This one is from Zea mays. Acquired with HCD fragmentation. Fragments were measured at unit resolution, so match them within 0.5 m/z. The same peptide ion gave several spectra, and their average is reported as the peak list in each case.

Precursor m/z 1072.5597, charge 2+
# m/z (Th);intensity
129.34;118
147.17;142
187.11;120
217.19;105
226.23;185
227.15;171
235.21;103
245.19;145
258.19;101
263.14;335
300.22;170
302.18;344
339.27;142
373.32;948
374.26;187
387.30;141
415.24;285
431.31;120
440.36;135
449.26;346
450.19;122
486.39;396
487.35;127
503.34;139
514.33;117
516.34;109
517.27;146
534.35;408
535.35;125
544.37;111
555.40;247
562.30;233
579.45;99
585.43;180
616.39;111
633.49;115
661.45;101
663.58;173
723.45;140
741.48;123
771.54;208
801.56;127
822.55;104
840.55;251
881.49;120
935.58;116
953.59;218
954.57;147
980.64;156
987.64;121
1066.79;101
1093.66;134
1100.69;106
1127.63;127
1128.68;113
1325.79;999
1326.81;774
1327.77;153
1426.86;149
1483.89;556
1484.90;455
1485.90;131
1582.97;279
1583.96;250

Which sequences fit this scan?
1) FDEGIVGTPQLTDSVVLPEK 99%

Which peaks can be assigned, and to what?
- y1, 147.17
- y3, 373.32
- y4, 486.39
- y5, 585.43
- y7, 771.54
- y9, 987.64
- y10, 1100.69
- y12, 1325.79
- y12^2, 663.58
- y13, 1426.86
- y14, 1483.89
- y15, 1582.97
- b2, 263.14
- b4, 449.26
- b5, 562.30
- b6, 661.45
- y2-H2O, 258.19
- b2-H2O, 245.19
- b4-H2O, 431.31
- b5-H2O, 544.37
- b8-H2O, 801.56
- a2, 235.21
- a5, 534.35
- a6, 633.49
- b4 iso1, 450.19
- y4 iso1, 487.35
- y12 iso1, 1326.81
- y14 iso1, 1484.90
- y15 iso1, 1583.96